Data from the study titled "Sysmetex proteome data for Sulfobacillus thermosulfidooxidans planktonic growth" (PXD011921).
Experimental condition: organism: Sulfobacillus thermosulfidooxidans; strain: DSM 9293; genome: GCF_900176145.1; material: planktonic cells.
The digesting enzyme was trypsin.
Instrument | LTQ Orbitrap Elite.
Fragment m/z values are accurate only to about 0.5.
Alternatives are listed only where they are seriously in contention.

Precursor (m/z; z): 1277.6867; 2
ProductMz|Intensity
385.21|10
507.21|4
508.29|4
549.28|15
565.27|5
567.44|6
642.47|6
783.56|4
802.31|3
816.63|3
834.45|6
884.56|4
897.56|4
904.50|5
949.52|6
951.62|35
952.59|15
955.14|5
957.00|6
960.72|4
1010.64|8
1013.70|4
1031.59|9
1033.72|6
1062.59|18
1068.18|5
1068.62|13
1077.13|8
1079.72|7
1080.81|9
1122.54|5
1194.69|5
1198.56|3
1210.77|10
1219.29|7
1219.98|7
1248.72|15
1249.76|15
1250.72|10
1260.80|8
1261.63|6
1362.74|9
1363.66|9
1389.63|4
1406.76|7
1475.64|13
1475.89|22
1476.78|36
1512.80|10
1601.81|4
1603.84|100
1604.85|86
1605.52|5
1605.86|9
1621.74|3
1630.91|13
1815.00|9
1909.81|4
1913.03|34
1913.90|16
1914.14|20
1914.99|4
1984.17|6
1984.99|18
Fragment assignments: y4 (385.21), y7 (642.47), b7 (834.45), b8 (949.52), y10 (951.62), y10 isotope (952.59), b9 (1062.59), y19-H2O²⁺ (1068.62), y11 (1079.72), b22²⁺ (1219.29), b10 (1248.72), b10 isotope (1249.76), b11 (1362.74), b11 isotope (1363.66), b12 (1475.64), b13 (1603.84), b13 isotope (1604.85), b16 (1913.03), b16 isotope (1913.90), b17 (1984.17)
Proposed peptide: SIAEYNRDIWNLQPLVASVPGLV, near certain
Molecular formula: C117H184N30O34 | Error: -0.1 ppm | Matched intensity: 55% | Neutral mass: 2553.359 Da | Residues the ladder does not order: S1-R7, P14-V16, S18-V19, P20-L22